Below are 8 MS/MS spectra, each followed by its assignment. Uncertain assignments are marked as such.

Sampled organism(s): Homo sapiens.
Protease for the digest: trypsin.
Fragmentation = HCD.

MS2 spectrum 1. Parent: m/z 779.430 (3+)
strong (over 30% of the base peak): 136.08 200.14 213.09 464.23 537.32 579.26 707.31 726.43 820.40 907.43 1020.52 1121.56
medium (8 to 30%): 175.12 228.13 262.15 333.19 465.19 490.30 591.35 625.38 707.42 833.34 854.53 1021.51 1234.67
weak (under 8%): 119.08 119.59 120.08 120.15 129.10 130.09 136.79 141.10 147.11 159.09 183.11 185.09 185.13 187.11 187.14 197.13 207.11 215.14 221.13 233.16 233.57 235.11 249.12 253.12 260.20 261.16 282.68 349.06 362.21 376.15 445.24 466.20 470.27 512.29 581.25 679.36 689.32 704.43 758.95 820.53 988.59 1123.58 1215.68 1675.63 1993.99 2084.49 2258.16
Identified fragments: y1 (175.12); y2 (262.15); y3 (333.19); y4 (464.23); y5 (579.26); y6 (707.31); y7 (820.40); y8 (907.43); y9 (1020.52); y10 (1121.56); b2 (228.13); b4 (512.29); b5 (625.38); b6 (726.43); b7 (854.53); b13^2+ (758.95); a2 (200.14); internal LT-CO (187.14); internal LT-H2O (197.13); internal LT (215.14); internal TF-CO (221.13); internal FL-CO (233.16); internal TF (249.12); internal FL (261.16); internal KTFL (490.30); imm. F (120.08)
Hits:
* NIQRLTKTFLTLSLQDMASR - very strong
Formula: C101H174N30O31S; Calculated mass: 2335.2682 Da; Share of listed intensity explained: 63%; Cleavages seen: 15 of 19; Source protein: COP9 signalosome complex subunit 3 (COPS3, Q9UNS2); Order not fixed by the main ion series: N1-I2, Q3-R4, T8-L10

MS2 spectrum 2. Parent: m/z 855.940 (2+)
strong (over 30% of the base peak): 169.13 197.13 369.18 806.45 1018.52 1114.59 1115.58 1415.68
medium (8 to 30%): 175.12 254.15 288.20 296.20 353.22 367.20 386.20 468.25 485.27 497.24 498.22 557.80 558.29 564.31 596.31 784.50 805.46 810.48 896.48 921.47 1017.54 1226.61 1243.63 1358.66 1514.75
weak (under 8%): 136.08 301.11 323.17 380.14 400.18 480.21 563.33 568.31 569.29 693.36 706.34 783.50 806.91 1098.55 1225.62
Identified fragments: y1 (175.12); y2 (288.20); y4 (564.31); y6 (806.45); y7 (921.47); y9 (1115.58); y9^2+ (558.29); y10 (1243.63); y11 (1358.66); y12 (1415.68); y13 (1514.75); b2 (197.13); b3 (296.20); b4 (353.22); b5 (468.25); b6 (596.31); b7 (693.36); b10 (1018.52); y9-NH3 (1098.55); y10-H2O (1225.62); y10-NH3 (1226.61); a2 (169.13); a6 (568.31); internal PVG (254.15); internal GDQ (301.11); internal QPP (323.17); internal PVGD (369.18); internal VGDQ (400.18); internal PVGDQ (497.24)
Hits:
* VPVGDQPPDIEFQ[Deamidated]IR - very strong
Formula: C77H119N19O25; Calculated mass: 1709.8625 Da; Share of listed intensity explained: 75%; Cleavages seen: 12 of 14; Source protein: Dynamin-1 (DNM1, Q05193); Order not fixed by the main ion series: V1-P2, F12-Q13

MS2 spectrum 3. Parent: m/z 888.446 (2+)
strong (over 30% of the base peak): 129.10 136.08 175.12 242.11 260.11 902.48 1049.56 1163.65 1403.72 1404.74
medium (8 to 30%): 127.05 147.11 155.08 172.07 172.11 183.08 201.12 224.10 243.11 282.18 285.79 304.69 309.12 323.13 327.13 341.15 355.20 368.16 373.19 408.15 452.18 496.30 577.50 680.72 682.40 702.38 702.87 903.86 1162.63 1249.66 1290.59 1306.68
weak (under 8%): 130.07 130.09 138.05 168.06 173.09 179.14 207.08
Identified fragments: y1 (175.12); y4 (496.30); y6 (682.40); y8 (902.48); y9 (1049.56); y10 (1162.63); y11 (1249.66); y12 (1306.68); y13 (1403.72); y13^2+ (702.38); b2-H2O (183.08); b5-NH3 (452.18); a2 (173.09); internal PG (155.08); internal GN (172.07); internal SL (201.12); internal PGS-H2O (224.10); internal PGS (242.11); internal PGSL (355.20); internal FGY (368.16); imm. Y (136.08)
Hits:
* EAGNPGSLFGYSVALHR picked at isotope +1 - strong
Formula: C79H119N23O24; Calculated mass: 1773.8798 Da; Share of listed intensity explained: 57%; Cleavages seen: 9 of 16; Source protein: Integrin alpha-3 (ITGA3, P26006); Order not fixed by the main ion series: E1-N4, G10-Y11, S12-V13, A14-H16

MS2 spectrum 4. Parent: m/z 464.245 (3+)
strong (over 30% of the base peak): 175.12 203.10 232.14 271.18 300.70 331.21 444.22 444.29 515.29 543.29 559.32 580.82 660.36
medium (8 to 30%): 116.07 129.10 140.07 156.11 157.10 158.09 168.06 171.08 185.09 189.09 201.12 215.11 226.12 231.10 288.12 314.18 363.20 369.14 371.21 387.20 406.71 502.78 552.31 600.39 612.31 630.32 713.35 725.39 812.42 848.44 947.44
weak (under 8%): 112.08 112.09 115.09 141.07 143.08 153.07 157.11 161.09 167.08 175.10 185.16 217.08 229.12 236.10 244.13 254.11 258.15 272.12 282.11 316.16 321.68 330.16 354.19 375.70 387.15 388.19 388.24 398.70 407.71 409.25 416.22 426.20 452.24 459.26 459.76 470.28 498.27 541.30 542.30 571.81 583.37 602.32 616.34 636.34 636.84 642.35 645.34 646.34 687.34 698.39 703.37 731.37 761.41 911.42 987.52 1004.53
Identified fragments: y1 (175.12); y2 (232.14); y3 (331.21); y4 (444.29); y5 (559.32); y6 (660.36); y7 (761.41); y8 (848.44); y10 (1004.53); b2 (258.15); b3 (387.20); b4 (444.22); b5 (543.29); b6 (630.32); b7 (731.37); b9 (947.44); y1-H2O (157.11); y1-NH3 (158.09); y2-NH3 (215.11); y3-NH3 (314.18); y5-H2O (541.30); y6-H2O (642.35); y6-H2O^2+ (321.68); b4-H2O (426.20); b6-H2O (612.31); b7-H2O (713.35); b8-H2O^2+ (407.71); a4 (416.22); a5 (515.29); a6 (602.32); a7 (703.37); internal GV-CO (129.10); internal GV (157.10); internal ST-CO (161.09); internal ST-H2O (171.08); internal TT-H2O (185.09); internal ST (189.09); internal DL-CO (201.12); internal TT (203.10); internal TD (217.08); internal GVS-H2O (226.12); internal DL (229.12); internal TQ[Deamidated] (231.10); internal GVS (244.13); internal TQ[Deamidated]G (288.12); internal TDL (330.16); imm. R-NH3 (112.09)
Hits:
* RTQ[Deamidated]GVSTTDLVGR - very strong
Formula: C56H99N19O22; Calculated mass: 1389.7212 Da; Share of listed intensity explained: 68%; Cleavages seen: 11 of 12; Source protein: Ethanolamine-phosphate cytidylyltransferase (PCYT2, Q99447); Order not fixed by the main ion series: R1-T2

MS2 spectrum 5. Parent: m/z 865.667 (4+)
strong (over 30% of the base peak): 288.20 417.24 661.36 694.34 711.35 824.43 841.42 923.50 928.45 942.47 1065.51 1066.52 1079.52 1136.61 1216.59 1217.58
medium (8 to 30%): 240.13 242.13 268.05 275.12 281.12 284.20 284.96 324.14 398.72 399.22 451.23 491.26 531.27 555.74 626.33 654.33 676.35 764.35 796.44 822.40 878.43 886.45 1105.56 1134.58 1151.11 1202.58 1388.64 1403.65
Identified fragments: y2 (288.20); y3 (417.24); y5 (694.34); y6 (841.42); y7 (928.45); y8 (1065.51); y9 (1202.58); y10 (1388.64); b8 (923.50); y5-H2O (676.35); b11-NH3^2+ (654.33); b12-H2O^2+ (711.35); internal GII (284.20)
Hits:
* YPIEHGIITNWDDM[Oxidation]EKIWHHSFYNELR - strong
Formula: C159H223N41O45S; Calculated mass: 3458.6142 Da; Share of listed intensity explained: 38%; Cleavages seen: 9 of 26; Order not fixed by the main ion series: Y1-I8, T9-I17, Y23-N24, L26-R27

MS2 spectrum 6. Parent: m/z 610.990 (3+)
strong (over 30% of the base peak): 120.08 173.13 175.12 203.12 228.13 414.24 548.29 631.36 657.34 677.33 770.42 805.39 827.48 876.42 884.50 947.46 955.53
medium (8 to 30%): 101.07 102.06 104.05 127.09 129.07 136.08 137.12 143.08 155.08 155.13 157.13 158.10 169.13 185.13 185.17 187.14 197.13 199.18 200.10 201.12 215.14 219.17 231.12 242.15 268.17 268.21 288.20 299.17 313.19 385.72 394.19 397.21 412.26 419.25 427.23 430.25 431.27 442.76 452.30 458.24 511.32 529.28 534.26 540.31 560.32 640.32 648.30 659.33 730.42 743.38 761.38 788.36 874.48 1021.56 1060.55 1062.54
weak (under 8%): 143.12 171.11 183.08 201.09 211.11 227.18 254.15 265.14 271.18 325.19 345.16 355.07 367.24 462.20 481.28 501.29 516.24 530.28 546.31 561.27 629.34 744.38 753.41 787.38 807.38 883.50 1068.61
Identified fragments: y1 (175.12); y2 (288.20); y3 (419.25); y4 (548.29); y5 (677.33); y6 (805.39); y7 (876.42); y8 (947.46); y9 (1060.55); b2 (231.12); b4 (345.16); b5 (458.24); b6 (529.28); b7 (657.34); b8 (770.42); b9 (883.50); y2-NH3 (271.18); y4-H2O (530.28); y6-H2O (787.38); y6-NH3 (788.36); y6-H2O^2+ (394.19); b7-NH3 (640.32); a2 (203.12); a5 (430.25); a6 (501.29); internal GGI (228.13); internal GIA (242.15); internal GGIA (299.17); internal IAQ (313.19); imm. Q (101.07); imm. E (102.06); imm. M (104.05); b9 iso1 (884.50)
Hits:
* MVGGIAQIIAAQEEMLR picked at isotope +1 - strong
Formula: C78H136N22O24S2; Calculated mass: 1828.9539 Da; Share of listed intensity explained: 49%; Cleavages seen: 14 of 16; Source protein: Talin-1 (TLN1, Q9Y490); Order not fixed by the main ion series: M1-V2

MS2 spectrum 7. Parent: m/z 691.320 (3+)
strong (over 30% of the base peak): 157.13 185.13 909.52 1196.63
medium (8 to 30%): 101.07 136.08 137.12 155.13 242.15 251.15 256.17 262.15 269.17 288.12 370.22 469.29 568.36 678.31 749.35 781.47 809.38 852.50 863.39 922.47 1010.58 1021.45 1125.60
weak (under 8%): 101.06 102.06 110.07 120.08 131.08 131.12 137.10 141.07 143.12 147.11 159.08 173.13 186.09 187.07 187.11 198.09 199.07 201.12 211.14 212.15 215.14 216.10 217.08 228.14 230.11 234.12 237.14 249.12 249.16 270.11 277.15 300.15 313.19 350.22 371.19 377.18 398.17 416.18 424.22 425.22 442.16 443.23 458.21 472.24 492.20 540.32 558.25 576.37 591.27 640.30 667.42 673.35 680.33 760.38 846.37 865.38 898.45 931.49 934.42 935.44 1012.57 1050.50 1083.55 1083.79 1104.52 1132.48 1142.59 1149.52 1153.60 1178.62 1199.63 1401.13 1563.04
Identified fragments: y2 (262.15); y3 (377.18); y4 (492.20); y5 (591.27); y6 (678.31); y7 (749.35); y8 (863.39); y9 (934.42); y10 (1021.45); b2 (251.15); b3 (350.22); b6 (680.33); b7 (809.38); b8 (922.47); y8-NH3 (846.37); y11-H2O (1132.48); internal Q[Deamidated]SA-H2O (270.11); internal Q[Deamidated]SA (288.12); internal QEL (371.19); imm. Q (101.07); imm. E (102.06); imm. H (110.07)
Hits:
* IHVSDQELQ[Deamidated]SANASVDDSR - moderate
* IHVSDQELQSANASVDDSR picked at isotope +1 - very weak
Source protein: Ubiquitin-like modifier-activating enzyme 1 (UBA1, P22314)

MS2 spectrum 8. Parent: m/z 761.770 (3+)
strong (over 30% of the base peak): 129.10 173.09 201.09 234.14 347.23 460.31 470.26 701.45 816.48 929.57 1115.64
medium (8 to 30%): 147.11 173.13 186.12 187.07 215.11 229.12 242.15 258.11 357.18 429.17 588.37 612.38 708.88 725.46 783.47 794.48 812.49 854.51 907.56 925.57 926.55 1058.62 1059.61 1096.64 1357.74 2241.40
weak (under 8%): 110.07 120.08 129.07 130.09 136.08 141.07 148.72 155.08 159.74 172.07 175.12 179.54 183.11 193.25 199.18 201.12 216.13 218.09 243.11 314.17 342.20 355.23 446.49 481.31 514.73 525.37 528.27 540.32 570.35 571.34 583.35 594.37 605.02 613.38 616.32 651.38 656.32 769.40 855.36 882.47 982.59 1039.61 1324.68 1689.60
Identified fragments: y1 (147.11); y2 (234.14); y3 (347.23); y4 (460.31); y5 (588.37); y6 (701.45); y7 (816.48); y8 (929.57); y9 (1058.62); y10 (1115.64); y14 (1357.74); b8 (926.55); y1-H2O (129.10); y1-NH3 (130.09); y2-H2O (216.13); y5-H2O (570.35); y5-NH3 (571.34); b11-H2O^2+ (540.32); internal GA (129.07); internal GGG (172.07); internal LS-CO (173.13); internal LS-H2O (183.11); internal GE (187.07); internal LS (201.12); internal ID (229.12); internal LQ (242.15); internal GGGA (243.11); internal AGE (258.11); internal IDL (342.20); internal LQI (355.23); internal DLQ (357.18); internal IDLQ (470.26)
Hits:
* [Acetyl]-SEIKILSIGGGAGEIDLQILSK - moderate
* SEIK[Acetyl]ILSIGGGAGEIDLQILSK - very weak
The doubt is over which residue is modified.
Source protein: Histamine N-methyltransferase (HNMT, P50135)